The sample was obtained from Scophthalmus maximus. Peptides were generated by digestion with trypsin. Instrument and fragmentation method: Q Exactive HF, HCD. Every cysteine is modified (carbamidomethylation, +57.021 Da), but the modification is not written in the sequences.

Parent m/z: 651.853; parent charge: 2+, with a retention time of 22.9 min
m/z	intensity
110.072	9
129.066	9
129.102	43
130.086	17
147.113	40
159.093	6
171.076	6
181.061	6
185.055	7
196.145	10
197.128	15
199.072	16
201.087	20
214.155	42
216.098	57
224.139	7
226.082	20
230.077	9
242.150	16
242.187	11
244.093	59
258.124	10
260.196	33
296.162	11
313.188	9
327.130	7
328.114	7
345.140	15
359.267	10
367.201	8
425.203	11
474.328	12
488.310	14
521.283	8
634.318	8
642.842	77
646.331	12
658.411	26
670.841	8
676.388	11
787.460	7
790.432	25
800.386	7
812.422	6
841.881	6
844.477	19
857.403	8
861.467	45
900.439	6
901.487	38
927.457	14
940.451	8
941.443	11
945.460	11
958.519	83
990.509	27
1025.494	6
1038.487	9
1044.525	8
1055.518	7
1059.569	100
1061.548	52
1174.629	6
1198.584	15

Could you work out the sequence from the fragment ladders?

Precursor: m/z 651.853; charge: 2+; neutral mass: 1301.691 Da.

y ladder from the C-terminus, baseline water + proton = 19.018:
y1 147.113: +128.095 = K
y2 260.196: +113.083 = L/I
y4 474.328: +214.132 = a gap (could be L/I + T, in either order)
y6 676.388: +202.060 = a gap (could be A + M, or D + S, in either order)
y7 790.432: +114.044 = N
y8 861.467: +71.035 = A
y9 990.509: +129.042 = E
y10 1061.548: +71.039 = A
y11 1174.629: +113.081 = L/I
The last y ion falls 128.07 short of MH+, which corresponds to Q

b ions: N-terminus first, starting mass one proton (1.007):
b2 242.150: +241.143 = a gap (could be L/I + Q, in either order)
b3 313.188: +71.038 = A

Combined: QLAEAN<gap 202.060><gap 214.132>LK. These steps give only the mass of each gap. L is written for L/I.

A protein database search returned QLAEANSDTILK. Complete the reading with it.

Gap 202.060 -> SD (202.059)
Gap 214.132 -> TI (214.132)
Total: 1301.683 Da calculated, 1301.691 Da from the precursor.

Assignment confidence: high, 90%
Identified fragments: y1 at 147.11 | y2 at 260.20 | y4 at 474.33 | y6 at 676.39 | y7 at 790.43 | y8 at 861.47 | y9 at 990.51 | y10 at 1061.55 | y11 at 1174.63 | b2 at 242.15 | b3 at 313.19 | y1-H2O at 129.10 | y1-NH3 at 130.09 | y2-H2O at 242.19 | y10-NH3 at 1044.53 | b2-H2O at 224.14 | b3-NH3 at 296.16 | b4-NH3 at 425.20 | b10-H2O at 1025.49 | a2 at 214.16 | parent-H2O++ at 642.84